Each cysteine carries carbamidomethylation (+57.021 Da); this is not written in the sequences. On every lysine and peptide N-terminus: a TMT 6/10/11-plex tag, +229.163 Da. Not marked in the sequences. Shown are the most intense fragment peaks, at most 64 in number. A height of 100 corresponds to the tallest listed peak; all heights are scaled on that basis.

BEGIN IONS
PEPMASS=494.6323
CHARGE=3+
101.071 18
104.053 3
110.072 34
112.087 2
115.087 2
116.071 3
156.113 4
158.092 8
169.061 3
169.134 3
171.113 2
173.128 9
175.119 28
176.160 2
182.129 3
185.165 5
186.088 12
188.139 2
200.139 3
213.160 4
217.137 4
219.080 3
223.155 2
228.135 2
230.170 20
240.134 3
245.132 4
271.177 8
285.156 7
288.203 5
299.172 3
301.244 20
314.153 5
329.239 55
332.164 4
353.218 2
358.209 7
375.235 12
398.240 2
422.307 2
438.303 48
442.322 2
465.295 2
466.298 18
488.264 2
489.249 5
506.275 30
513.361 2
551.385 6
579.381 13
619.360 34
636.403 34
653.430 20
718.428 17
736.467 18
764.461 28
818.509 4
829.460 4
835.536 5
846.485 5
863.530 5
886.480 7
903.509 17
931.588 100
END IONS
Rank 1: VHIGQVIMSIR, firm, 99%
Molecular formula: C63[13C]4H117N18[15N]O16S; Calculated mass: 1480.8751 Da; Precursor error: -0.0 ppm; Intensity explained: 77%; Backbone bonds with an ion: 10 of 10; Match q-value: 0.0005
Peak identities:
  101.071 imm(Q)
  104.053 imm(M)
  110.072 imm(H)
  112.087 imm(R-NH3)
  158.092 y1-NH3
  171.113 int IG
  175.119 y1
  185.165 int VI-CO
  186.088 int GQ
  200.139 int QV-CO
  213.160 int VI
  219.080 int MS
  228.135 int QV
  230.170 intact tag
  245.132 y4-NH3(2+)
  271.177 y2-NH3
  285.156 int GQV
  288.203 y2
  299.172 int IGQ
  301.244 a1
  314.153 int IMS-H2O
  329.239 b1
  332.164 int IMS
  358.209 y3-NH3
  375.235 y3
  398.240 int IGQV
  438.303 a2
  466.298 b2
  488.264 y4-H2O
  489.249 y4-NH3
  506.275 y4
  551.385 a3
  579.381 b3
  619.360 y5
  636.403 b4
  718.428 y6
  736.467 a5
  764.461 b5
  829.460 y7-NH3
  835.536 a6
  846.485 y7
  863.530 b6
  886.480 y8-NH3
  903.509 y8

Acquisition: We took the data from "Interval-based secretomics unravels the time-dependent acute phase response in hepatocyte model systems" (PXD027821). This sample is of Homo sapiens origin. Sample conditions: material: secretome (cell culture supernatant). Proteolysis: trypsin. The mass spectrometer used for acquisition was Q Exactive.